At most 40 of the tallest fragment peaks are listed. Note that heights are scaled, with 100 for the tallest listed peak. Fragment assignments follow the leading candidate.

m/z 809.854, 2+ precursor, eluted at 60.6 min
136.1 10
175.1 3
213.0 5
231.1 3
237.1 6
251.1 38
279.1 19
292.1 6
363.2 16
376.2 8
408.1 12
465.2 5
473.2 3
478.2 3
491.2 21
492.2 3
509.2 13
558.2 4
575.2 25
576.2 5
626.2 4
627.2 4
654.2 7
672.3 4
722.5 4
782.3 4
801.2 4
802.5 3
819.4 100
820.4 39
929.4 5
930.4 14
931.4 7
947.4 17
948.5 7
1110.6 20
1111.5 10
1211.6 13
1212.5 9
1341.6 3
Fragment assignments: immonium Y = 136.1; y1 = 175.1; a2 = 251.1; b2 = 279.1; y3 = 363.2; b3 = 408.1; y8-H2O²⁺ = 465.2; y4 = 478.2; b4-H2O = 491.2; b4 = 509.2; y5-NH3 = 558.2; y5 = 575.2; y5 M+1 = 576.2; b5-H2O = 654.2; b5 = 672.3; y6 = 722.5; b6-H2O = 782.3; y7 = 819.4; y7 M+1 = 820.4; y8-H2O = 929.4; y8-NH3 = 930.4; y8-NH3 M+1 = 931.4; y8 = 947.4; y8 M+1 = 948.5; y9 = 1110.6; y9 M+1 = 1111.5; y10 = 1211.6; y10 M+1 = 1212.5
Rank 1: DYETYQPFPN[Deamidated]STR
Confidence: high, 98%
Elemental formula: C72H99N17O26
Theoretical neutral mass: 1617.6947 Da
Organism: Mus musculus
Stretches of unproven order: D1-Y2, S11-T12

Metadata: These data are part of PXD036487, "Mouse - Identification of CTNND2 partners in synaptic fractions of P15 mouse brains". Species of origin: Mus musculus. Conditions of this sample: strain: Swiss; material: brain synaptic membrane fraction; time: postnatal day 15. The digestion used trypsin. The measurements used Orbitrap Fusion as the mass spectrometer and HCD for fragmentation. The fragment scans are low resolution (about ±0.5 m/z).